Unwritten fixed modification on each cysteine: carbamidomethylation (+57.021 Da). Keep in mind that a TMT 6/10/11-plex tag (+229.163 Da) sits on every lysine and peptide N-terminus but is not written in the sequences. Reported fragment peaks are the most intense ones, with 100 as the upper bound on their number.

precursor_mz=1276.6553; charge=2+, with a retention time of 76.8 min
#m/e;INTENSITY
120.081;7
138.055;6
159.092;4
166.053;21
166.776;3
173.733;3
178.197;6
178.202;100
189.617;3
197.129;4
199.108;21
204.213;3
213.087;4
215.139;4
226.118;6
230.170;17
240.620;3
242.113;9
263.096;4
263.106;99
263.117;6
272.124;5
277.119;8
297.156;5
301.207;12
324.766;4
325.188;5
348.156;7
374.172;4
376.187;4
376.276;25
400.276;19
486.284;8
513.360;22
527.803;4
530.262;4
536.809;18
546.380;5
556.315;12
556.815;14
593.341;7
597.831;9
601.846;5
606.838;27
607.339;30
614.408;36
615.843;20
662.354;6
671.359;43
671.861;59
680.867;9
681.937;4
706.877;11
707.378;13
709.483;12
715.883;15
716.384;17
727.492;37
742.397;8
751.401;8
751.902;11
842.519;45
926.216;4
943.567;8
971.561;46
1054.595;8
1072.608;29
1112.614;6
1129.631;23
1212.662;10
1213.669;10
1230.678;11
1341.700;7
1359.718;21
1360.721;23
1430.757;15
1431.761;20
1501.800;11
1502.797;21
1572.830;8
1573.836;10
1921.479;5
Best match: AVLTIDETGTEAAAATVFEAVP(ox)M (0.80); or AVLTIDETGTEAAAATVFEAVPM(ox) (0.20)
Taxon: Mus musculus; Precursor neutral mass: 2551.296 Da
Peak identities for the leading candidate: imm(F) = 120.081; whole tag = 230.170; y2 = 263.106; int. EAA = 272.124; b1 = 301.207; int. FEA = 348.156; int. VFE = 376.187; b2 = 400.276; b3 = 513.360; b4 = 614.408; b5-H2O = 709.483; b5 = 727.492; b6 = 842.519; a7 = 943.567; b7 = 971.561; b8-H2O = 1054.595; b8 = 1072.608; b9 = 1129.631; b10-H2O = 1212.662; b10-H2O 13C = 1213.669; b10 = 1230.678; b11-H2O = 1341.700; b11 = 1359.718; b11 13C = 1360.721; b12 = 1430.757; b12 13C = 1431.761; b13 = 1501.800; b14 = 1572.830; b14 13C = 1573.836

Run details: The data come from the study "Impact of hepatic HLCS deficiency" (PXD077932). Source species: Mus musculus. Digestion enzyme: trypsin. The peptide ions were fragmented by HCD; the mass spectrometer was Orbitrap Fusion Lumos.